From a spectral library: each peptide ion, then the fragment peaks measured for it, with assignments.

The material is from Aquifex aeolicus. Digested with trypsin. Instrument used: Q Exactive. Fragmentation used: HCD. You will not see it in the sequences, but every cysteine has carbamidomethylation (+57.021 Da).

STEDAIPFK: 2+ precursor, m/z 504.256
157.133 (I=20)
159.113 (I=58)
161.092 (I=24) "a(2)"
167.055 (I=57)
168.056 (I=11)
171.076 (I=14) "b(2)-18"
175.119 (I=15)
187.108 (I=41)
189.087 (I=17) "b(2)"
197.128 (I=14)
215.139 (I=24)
217.134 (I=12)
218.150 (I=11)
239.095 (I=11)
245.128 (I=17)
249.159 (I=19)
294.183 (I=13) "y(2)"
299.061 (I=76)
300.062 (I=79)
301.059 (I=27)
316.116 (I=8)
344.976 (I=13)
345.976 (I=22)
359.029 (I=9)
360.028 (I=16)
391.234 (I=86) "y(3)"
400.984 (I=25)
415.035 (I=13)
416.037 (I=39)
417.034 (I=14)
418.995 (I=100)
435.707 (I=10)
445.251 (I=19)
544.321 (I=45)
565.268 (I=9)
657.407 (I=25)
690.389 (I=19) "y(6)"
792.396 (I=9)
819.427 (I=16) "y(7)"
820.467 (I=58)
Probability: 95%

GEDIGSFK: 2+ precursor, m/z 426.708
155.045 (I=13)
159.077 (I=90) "a(2)"
172.071 (I=13)
173.092 (I=31)
175.119 (I=29)
187.071 (I=59) "b(2)"
187.107 (I=54)
201.086 (I=16)
201.124 (I=40)
229.118 (I=26)
231.114 (I=27)
233.130 (I=14)
248.161 (I=30)
258.144 (I=16) "IGS internal"
294.181 (I=28) "y(2)"
302.097 (I=25) "b(3)"
331.209 (I=17)
335.178 (I=24)
340.673 (I=47)
347.229 (I=16)
369.667 (I=16)
381.213 (I=19) "y(3)"
399.699 (I=17)
409.219 (I=17)
419.219 (I=15)
420.225 (I=33) "y(4)-18"
438.234 (I=69) "y(4)"
458.260 (I=15)
476.273 (I=35)
509.743 (I=19)
532.287 (I=20)
551.319 (I=35) "y(5)"
573.299 (I=14)
575.342 (I=19)
583.285 (I=25)
639.346 (I=17)
651.349 (I=33)
652.344 (I=16)
666.345 (I=100) "y(6)"
680.341 (I=34)
Probability: 99%

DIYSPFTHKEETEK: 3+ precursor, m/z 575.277
156.101 (I=5)
169.133 (I=4)
175.120 (I=13)
183.111 (I=7)
183.148 (I=5)
185.091 (I=6) "SP internal"
201.123 (I=100) "a(2)"
211.144 (I=6)
215.138 (I=6)
217.132 (I=6)
223.107 (I=8) "YS-28 internal"
229.119 (I=15) "b(2)"
251.101 (I=5) "YS internal"
260.195 (I=3)
279.133 (I=13)
357.248 (I=11)
366.165 (I=6)
463.216 (I=4)
525.760 (I=14)
567.301 (I=16)
614.303 (I=8) "y(10)-18(2+)"
623.309 (I=62) "y(10)(2+)"
629.322 (I=5)
635.287 (I=5) "y(5)"
657.818 (I=6) "y(11)-18(2+)"
666.825 (I=23) "y(11)(2+)"
680.385 (I=4)
739.347 (I=7) "y(12)-18(2+)"
739.842 (I=7) "y(12)-17(2+)"
748.355 (I=32) "y(12)(2+)"
763.377 (I=6) "y(6)"
765.470 (I=4)
767.349 (I=9)
793.466 (I=17)
900.438 (I=5) "y(7)"
901.429 (I=4)
953.449 (I=7)
1001.483 (I=7) "y(8)"
1035.489 (I=5)
1245.600 (I=6) "y(10)"
Probability: 99%